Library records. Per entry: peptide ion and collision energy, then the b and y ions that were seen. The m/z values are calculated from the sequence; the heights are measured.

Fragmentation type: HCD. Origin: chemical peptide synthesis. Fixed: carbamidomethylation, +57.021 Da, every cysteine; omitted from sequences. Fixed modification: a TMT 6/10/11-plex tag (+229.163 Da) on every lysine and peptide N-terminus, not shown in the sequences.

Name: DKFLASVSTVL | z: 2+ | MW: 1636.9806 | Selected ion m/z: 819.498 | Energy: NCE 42
(132.102 2) y1
(231.170 9) y2
(345.197 15) b1
(517.326 67) b5(2+)
(560.842 100) b6(2+)
(610.376 23) b7(2+)
(653.892 20) b8(2+)
(702.455 8) b2
(704.416 2) b9(2+)
(849.523 10) b3
(962.608 9) b4
(1033.645 9) b5
(1120.677 8) b6
(1219.745 1) b7
(1306.777 1) b8
//

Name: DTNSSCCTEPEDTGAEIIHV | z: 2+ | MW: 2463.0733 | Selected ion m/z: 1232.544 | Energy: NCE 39
(255.145 100) y2
(345.197 30) b1
(368.229 11) y3
(446.245 9) b2
(481.313 3) y4
(560.288 19) b3
(647.320 16) b4
(734.352 18) b5
(839.462 2) y8
(894.382 16) b6
(1054.413 18) b7
(1155.461 19) b8
(1180.584 4) y11
(1284.503 67) b9
(1510.599 3) b11
(1625.626 5) b12
//

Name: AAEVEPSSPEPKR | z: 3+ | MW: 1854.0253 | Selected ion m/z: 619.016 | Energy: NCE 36
(175.119 30) y1
(301.207 13) b1
(315.218 33) y3(2+)
(372.244 7) b2
(428.266 19) y5(2+)
(471.782 5) y6(2+)
(501.287 33) b3
(563.825 100) y8(2+)
(600.355 38) b4
(628.346 9) y9(2+)
(629.430 11) y3
(677.880 12) y10(2+)
(729.398 78) b5
(742.401 8) y11(2+)
(777.920 18) y12(2+)
(840.964 15) b12(2+)
(855.525 13) y5
(913.483 7) b7
(942.557 5) y6
(1000.515 8) b8
(1029.589 7) y7
(1126.642 28) y8
(1226.610 8) b10
(1255.684 5) y9
(1354.753 4) y10
//

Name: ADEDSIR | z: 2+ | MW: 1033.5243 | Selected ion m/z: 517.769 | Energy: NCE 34
(175.119 52) y1
(288.203 5) y2
(301.207 7) b1
(375.235 100) y3
(416.234 34) b2
(490.262 14) y4
(545.277 13) b3
(619.305 28) y5
(660.304 93) b4
(734.332 7) y6
(747.336 49) b5
(860.420 17) b6
//

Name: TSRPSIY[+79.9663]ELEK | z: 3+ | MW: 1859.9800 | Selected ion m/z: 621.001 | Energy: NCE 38
(287.679 57) b3(2+)
(331.218 10) b1
(336.206 9) b4(2+)
(376.276 100) y1
(379.722 58) b5(2+)
(418.250 8) b2
(436.264 19) b6(2+)
(505.318 85) y2
(557.778 14) b7(2+)
(574.351 25) b3
(618.402 69) y3
(622.300 55) b8(2+)
(644.325 15) y8(2+)
(678.842 27) b9(2+)
(743.363 42) b10(2+)
(747.445 35) y4
(758.436 8) b5
(765.892 11) y10(2+)
(871.520 6) b6
(990.475 27) y5
(1103.559 19) y6
(1243.592 5) b8
(1287.644 14) y8
//

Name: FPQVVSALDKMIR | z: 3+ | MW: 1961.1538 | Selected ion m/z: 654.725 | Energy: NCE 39
(175.119 42) y1
(288.203 5) y2
(377.239 71) b1
(388.754 76) y4(2+)
(419.243 3) y3
(446.268 4) y5(2+)
(502.810 3) y6(2+)
(538.328 4) y7(2+)
(581.844 9) y8(2+)
(602.350 34) b3
(631.379 12) y9(2+)
(680.913 9) y10(2+)
(701.418 26) b4
(744.942 9) y11(2+)
(772.466 8) b10(2+)
(776.501 11) y4
(793.469 100) y12(2+)
(800.487 5) b5
(837.986 11) b11(2+)
(887.519 3) b6
(891.528 6) y5
(894.528 13) b12(2+)
(958.556 4) b7
(1004.612 4) y6
(1075.650 5) y7
(1162.682 13) y8
(1186.667 9) b9
(1261.750 8) y9
(1360.818 2) y10
//